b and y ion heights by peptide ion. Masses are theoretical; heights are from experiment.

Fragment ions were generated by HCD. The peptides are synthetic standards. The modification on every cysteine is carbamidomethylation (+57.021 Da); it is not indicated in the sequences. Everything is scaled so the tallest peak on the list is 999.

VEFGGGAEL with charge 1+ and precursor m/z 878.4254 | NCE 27
229.118[157] b2,
261.145[67] y2,
376.187[84] b3,
433.208[90] b4,
446.225[116] y5,
490.230[136] b5,
503.246[357] y6,
547.251[244] b6,
618.288[775] b7,
650.314[999] y7,
747.331[766] b8,
779.357[43] y8

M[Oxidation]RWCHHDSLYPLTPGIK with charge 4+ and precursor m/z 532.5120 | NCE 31
147.113[548] y1,
260.197[228] y2,
317.218[66] y3,
363.231[725] y7^2,
376.148[72] b8^3,
414.271[883] y4,
515.319[471] y5,
520.203[500] b7^2,
563.719[889] b8^2,
620.261[999] b9^2,
628.403[248] y6,
701.793[830] b10^2,
725.456[817] y7,
750.319[193] b11^2,
787.313[117] b5

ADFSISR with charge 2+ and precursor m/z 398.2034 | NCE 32
175.119[192] y1,
187.071[225] b2,
231.637[1] y4^2,
262.151[207] y2,
305.171[24] y5^2,
334.140[18] b3,
375.235[420] y3,
421.172[6] b4,
462.267[999] y4,
534.256[2] b5,
609.336[652] y5,
724.362[166] y6

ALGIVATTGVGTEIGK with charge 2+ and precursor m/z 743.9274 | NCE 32
147.113[116] y1,
185.128[348] b2,
204.134[239] y2,
242.150[999] b3,
317.218[157] y3,
355.234[410] b4,
446.261[100] y4,
454.302[118] b5,
525.340[44] b6,
547.309[84] y5,
604.330[358] y6,
651.867[26] y14^2,
703.398[118] y7,
760.420[534] y8,
861.468[341] y9,
962.515[551] y10,
1033.552[934] y11,
1132.621[844] y12,
1245.705[38] y13,
1302.726[135] y14

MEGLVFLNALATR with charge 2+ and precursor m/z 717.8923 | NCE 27
175.119[36] y1,
261.090[184] b2,
276.167[37] y2,
318.112[310] b3,
347.204[74] y3,
431.196[278] b4,
460.288[43] y4,
502.798[40] y9^2,
530.264[131] b5,
531.325[80] y5,
587.851[26] y11^2,
645.368[482] y6,
652.372[20] y12^2,
677.333[63] b6,
758.452[638] y7,
790.417[32] b7,
905.520[999] y8,
975.497[15] b9,
1004.589[501] y9,
1117.673[28] y10,
1174.694[212] y11,
1303.737[24] y12

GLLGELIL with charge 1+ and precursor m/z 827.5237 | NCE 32
132.102[18] y1,
171.113[479] b2,
245.186[245] y2,
284.197[759] b3,
341.218[623] b4,
470.261[999] b5,
583.345[515] b6,
696.429[52] b7

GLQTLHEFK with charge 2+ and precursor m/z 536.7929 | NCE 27
147.113[794] y1,
171.113[671] b2,
294.181[438] y2,
299.171[311] b3,
400.219[205] b4,
423.224[235] y3,
451.740[898] y7^2,
508.282[349] y8^2,
513.303[76] b5,
560.283[465] y4,
650.362[197] b6,
673.367[424] y5,
774.414[999] y6,
779.405[293] b7,
902.473[561] y7,
926.473[177] b8

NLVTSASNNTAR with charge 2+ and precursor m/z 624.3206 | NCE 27
175.119[16] y1,
228.134[488] b2,
246.156[13] y2,
327.203[435] b3,
331.664[1] y6^2,
347.204[14] y3,
367.183[3] y7^2,
410.699[7] y8^2,
428.250[58] b4,
510.757[35] y10^2,
515.282[7] b5,
567.299[3] y11^2,
575.290[47] y5,
586.320[9] b6,
662.322[185] y6,
673.352[4] b7,
733.359[146] y7,
820.391[311] y8,
901.437[1] b9,
921.438[999] y9,
1002.485[20] b10,
1020.507[409] y10

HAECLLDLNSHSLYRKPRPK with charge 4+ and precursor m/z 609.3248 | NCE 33
147.113[97] y1,
209.103[205] b2,
249.592[58] b4^2,
306.134[82] b5^2,
338.146[64] b3,
362.676[98] b6^2,
420.189[50] b7^2,
427.923[84] y10^3,
456.933[79] y11^3,
494.948[79] y12^3,
497.319[35] y4,
498.177[469] b4,
532.642[241] y13^3,
570.985[145] y14^3,
572.851[197] y9^2,
603.962[39] b15^3,
608.680[65] y15^3,
611.261[757] b5,
641.381[273] y10^2,
684.897[409] y11^2,
699.718[43] y17^3,
724.345[155] b6,
731.044[42] b18^3,
741.918[829] y12^2,
742.732[53] y18^3,
798.460[429] y13^2,
839.372[558] b7,
855.974[999] y14^2,
912.516[258] y15^2,
952.456[42] b8,
969.058[56] y16^2,
1066.499[35] b9

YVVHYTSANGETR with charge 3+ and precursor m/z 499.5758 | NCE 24
175.119[38] y1,
203.108[3] y3^2,
231.619[26] y4^2,
250.137[7] b4^2,
263.139[279] b2,
276.167[326] y2,
288.640[181] y5^2,
324.159[44] y6^2,
331.668[24] b5^2,
362.207[10] b3,
367.675[25] y7^2,
382.192[94] b6^2,
405.209[133] y3,
418.199[17] y8^2,
425.708[54] b7^2,
461.227[36] b8^2,
462.231[849] y4,
499.266[148] b4,
518.248[72] b9^2,
546.759[36] b10^2,
568.260[153] y10^2,
576.274[999] y5,
611.280[3] b11^2,
617.794[611] y11^2,
647.311[196] y6,
662.330[105] b5,
667.328[207] y12^2,
734.343[177] y7,
763.377[134] b6,
835.390[79] y8,
850.409[206] b7,
921.446[192] b8,
998.454[119] y9,
1035.489[20] b9,
1092.511[10] b10,
1135.513[4] y10

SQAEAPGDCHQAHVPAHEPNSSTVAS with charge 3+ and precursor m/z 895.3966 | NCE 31
106.050[18] y1,
177.087[113] y2,
216.098[999] b2,
287.135[439] b3,
416.178[257] b4,
487.215[224] b5,
744.818[33] b14^2,
762.363[193] y8,
897.392[33] b17^2,
961.914[161] b18^2,
964.937[58] y18^2,
1028.464[24] y10,
1050.961[24] y20^2,
1099.488[642] y21^2,
1099.501[642] y11,
1135.006[194] y22^2,
1196.554[371] y12,
1199.527[113] y23^2,
1205.017[35] b23^2,
1235.046[347] y24^2,
1295.623[27] y13

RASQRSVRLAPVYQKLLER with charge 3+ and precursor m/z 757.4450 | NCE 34
158.092[48] b3^2,
175.119[999] y1,
228.146[45] b2,
304.162[75] y2,
417.246[58] y3,
471.273[87] b8^2,
530.330[65] y4,
563.334[83] b10^2,
573.338[118] y9^2,
658.425[86] y5,
742.926[48] b13^2,
743.449[908] y12^2,
786.483[80] y6,
792.983[65] y13^2,
806.955[106] b14^2,
949.547[126] y7,
1048.608[250] b18^2,
1048.615[250] y8,
1057.613[103] y18^2,
1145.668[220] y9,
1216.705[69] y10,
1329.789[83] y11

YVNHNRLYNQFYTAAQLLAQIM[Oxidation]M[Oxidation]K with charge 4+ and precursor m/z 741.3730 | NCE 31
147.113[175] y1,
263.139[54] b2,
294.148[205] y2,
341.667[28] y5^2,
377.182[282] b3,
377.185[282] y6^2,
433.727[34] y7^2,
441.184[455] y3,
490.269[268] y8^2,
514.241[29] b4,
538.260[30] b12^3,
554.268[350] y4,
571.943[52] b13^3,
587.791[75] b9^2,
651.821[591] b10^2,
682.326[395] y5,
699.682[70] b17^3,
725.355[744] b11^2,
737.376[85] b18^3,
753.363[999] y6,
784.385[110] b6,
806.886[565] b12^2,
841.436[66] b21^3,
857.410[659] b13^2,
866.447[489] y7,
890.448[37] b22^3,
892.929[746] b14^2,
897.469[91] b7,
928.447[700] b15^2,
979.531[179] y8,
992.477[775] b16^2,
1049.019[177] b17^2,
1060.532[84] b8,
1107.590[39] y9,
1141.079[37] b19^2,
1174.575[65] b9,
1302.634[67] b10,
1449.702[51] b11

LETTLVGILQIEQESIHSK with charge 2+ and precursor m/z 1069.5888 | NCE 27
147.113[21] y1,
234.145[40] y2,
344.182[50] b3,
371.204[159] y3,
445.229[82] b4,
484.288[41] y4,
558.313[160] b5,
571.320[100] y5,
657.382[145] b6,
700.362[48] y6,
714.403[102] b7,
790.936[95] y14^2,
827.487[140] b8,
828.421[82] y7,
847.478[40] y15^2,
940.571[49] b9,
948.525[121] y17^2,
957.464[290] y8,
1198.606[329] y10,
1311.690[621] y11,
1424.774[129] y12,
1481.796[999] y13,
1580.864[384] y14